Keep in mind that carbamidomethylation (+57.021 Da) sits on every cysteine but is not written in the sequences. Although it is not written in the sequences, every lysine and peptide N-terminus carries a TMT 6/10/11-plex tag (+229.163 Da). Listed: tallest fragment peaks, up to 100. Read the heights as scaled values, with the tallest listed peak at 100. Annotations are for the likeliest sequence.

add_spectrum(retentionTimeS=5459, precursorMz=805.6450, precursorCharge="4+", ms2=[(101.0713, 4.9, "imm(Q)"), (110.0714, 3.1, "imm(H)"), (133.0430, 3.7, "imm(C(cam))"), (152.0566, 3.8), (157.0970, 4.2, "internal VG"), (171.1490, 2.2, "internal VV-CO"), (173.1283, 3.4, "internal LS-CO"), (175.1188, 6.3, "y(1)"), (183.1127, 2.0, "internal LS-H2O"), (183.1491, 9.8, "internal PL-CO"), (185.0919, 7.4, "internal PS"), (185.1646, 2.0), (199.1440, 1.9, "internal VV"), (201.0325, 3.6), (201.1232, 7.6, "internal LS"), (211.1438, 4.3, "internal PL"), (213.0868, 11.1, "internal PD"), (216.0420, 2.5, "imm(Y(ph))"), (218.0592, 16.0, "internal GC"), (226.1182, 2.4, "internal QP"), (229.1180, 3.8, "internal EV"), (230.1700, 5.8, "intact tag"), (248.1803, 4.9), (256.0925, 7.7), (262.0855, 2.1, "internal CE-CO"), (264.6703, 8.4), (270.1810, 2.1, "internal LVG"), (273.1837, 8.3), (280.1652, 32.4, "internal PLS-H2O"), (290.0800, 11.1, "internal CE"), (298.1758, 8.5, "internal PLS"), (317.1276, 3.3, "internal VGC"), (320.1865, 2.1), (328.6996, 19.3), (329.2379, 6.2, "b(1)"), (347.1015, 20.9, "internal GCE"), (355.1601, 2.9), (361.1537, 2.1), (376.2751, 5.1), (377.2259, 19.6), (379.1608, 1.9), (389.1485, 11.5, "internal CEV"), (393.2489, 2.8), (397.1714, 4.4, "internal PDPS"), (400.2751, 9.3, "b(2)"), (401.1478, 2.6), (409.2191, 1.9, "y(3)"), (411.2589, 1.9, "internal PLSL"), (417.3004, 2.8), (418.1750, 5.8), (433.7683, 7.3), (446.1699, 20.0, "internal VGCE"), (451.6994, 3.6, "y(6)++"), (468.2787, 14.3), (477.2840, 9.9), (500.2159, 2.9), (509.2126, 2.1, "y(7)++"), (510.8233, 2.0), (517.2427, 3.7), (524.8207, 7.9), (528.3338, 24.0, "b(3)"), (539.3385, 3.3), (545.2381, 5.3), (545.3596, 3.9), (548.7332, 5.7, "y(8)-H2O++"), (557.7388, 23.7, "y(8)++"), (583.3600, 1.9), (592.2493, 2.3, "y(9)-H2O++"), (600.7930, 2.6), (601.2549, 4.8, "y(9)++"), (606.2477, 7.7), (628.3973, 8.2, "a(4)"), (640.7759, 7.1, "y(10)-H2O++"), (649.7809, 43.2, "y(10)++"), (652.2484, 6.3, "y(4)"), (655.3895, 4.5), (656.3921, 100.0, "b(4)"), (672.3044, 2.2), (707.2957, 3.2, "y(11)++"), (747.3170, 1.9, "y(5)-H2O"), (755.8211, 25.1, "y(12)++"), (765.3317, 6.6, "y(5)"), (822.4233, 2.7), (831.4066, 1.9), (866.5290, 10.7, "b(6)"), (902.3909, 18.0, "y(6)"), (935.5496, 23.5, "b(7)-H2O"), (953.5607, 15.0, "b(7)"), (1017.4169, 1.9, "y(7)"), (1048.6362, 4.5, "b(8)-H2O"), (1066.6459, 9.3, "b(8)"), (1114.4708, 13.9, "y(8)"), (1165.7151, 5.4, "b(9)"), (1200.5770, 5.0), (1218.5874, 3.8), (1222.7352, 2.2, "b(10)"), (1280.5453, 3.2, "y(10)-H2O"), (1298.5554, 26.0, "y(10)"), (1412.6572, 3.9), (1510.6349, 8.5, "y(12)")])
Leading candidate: VAQQPLSLVGCEVVPDPSPDHLY(+79.97)SFR, probability 90%
PTMs: phosphorylation on Y23; Formula: C138[13C]4H221N35[15N]O45PS; Backbone bonds with an ion: 20 of 25; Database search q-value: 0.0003; Protein match: Actin filament-associated protein 1-like 2 (AFAP1L2, Q8N4X5); Residues: 391-416; Species: Homo sapiens; Neutral mass: 3218.551 Da; Order not fixed by the main ion series: P5-L6, C11-V14, S24-F25

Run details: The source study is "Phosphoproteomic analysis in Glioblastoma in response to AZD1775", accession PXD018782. Sample: Homo sapiens. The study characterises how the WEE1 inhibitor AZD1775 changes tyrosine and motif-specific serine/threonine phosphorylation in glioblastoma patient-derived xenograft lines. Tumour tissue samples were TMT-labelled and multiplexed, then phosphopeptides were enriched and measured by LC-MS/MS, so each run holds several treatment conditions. Sample conditions: strain: patient-derived xenograft line GBM84; material: glioblastoma xenograft tumour tissue; health: glioblastoma; method: TMT6plex labelling. The peptides come from proteins digested with trypsin. For these spectra the fragmentation method was HCD.